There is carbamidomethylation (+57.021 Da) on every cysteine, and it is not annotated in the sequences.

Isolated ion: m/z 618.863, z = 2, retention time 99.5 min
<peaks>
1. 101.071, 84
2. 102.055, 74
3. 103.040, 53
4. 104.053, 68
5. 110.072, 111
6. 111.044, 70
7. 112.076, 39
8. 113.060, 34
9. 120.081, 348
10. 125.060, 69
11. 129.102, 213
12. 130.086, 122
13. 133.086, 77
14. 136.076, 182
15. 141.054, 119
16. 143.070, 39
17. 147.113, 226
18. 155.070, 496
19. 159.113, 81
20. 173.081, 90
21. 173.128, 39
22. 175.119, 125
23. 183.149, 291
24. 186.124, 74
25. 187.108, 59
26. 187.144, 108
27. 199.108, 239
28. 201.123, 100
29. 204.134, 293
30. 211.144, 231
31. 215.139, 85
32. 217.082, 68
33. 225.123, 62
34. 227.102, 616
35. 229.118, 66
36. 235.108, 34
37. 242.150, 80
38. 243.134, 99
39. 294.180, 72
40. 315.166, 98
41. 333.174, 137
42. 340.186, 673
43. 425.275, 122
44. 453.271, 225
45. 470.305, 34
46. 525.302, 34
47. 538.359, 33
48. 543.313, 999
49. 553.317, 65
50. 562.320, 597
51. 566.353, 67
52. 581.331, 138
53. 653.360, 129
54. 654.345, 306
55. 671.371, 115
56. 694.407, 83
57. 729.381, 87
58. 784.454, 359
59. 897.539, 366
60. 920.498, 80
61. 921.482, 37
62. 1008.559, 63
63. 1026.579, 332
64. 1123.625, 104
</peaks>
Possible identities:
1. LPELLQPLEGK 99%
PTMs: none
Monoisotopic mass: 1235.7125 Da
Matched intensity: 74%
Cleavages seen: 9 of 10
Neutral mass: 1235.711 Da
Order not fixed by the main ion series: P7-L8
Assignments: 147.11 is y1, 204.13 is y2, 333.17 is y3, 543.31 is y5, 671.37 is y6, 784.45 is y7, 897.54 is y8, 1026.58 is y9, 1123.63 is y10, 562.32 is y10²⁺, 211.14 is b2, 340.19 is b3, 453.27 is b4, 566.35 is b5, 694.41 is b6, 129.10 is y1-H2O, 130.09 is y1-NH3, 186.12 is y2-H2O, 187.11 is y2-NH3, 315.17 is y3-H2O, 525.30 is y5-H2O, 653.36 is y6-H2O, 654.35 is y6-NH3, 553.32 is y10-H2O²⁺, 183.15 is a2, 425.28 is a4, 538.36 is a5, 199.11 is int. PE-CO, 215.14 is int. EL-CO, 225.12 is int. EL-H2O, 227.10 is int. PE, 242.15 is int. LQ, 243.13 is int. EL, 581.33 is int. PELLQ, 101.07 is Imm-Q, 102.06 is Imm-E

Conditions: The sample is from Homo sapiens. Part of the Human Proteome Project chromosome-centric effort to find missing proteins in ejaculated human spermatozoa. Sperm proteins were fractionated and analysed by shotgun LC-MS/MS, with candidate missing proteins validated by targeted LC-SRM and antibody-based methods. Sample details: material: ejaculated spermatozoa. For digestion, trypsin was used. Fragment ions were generated by HCD.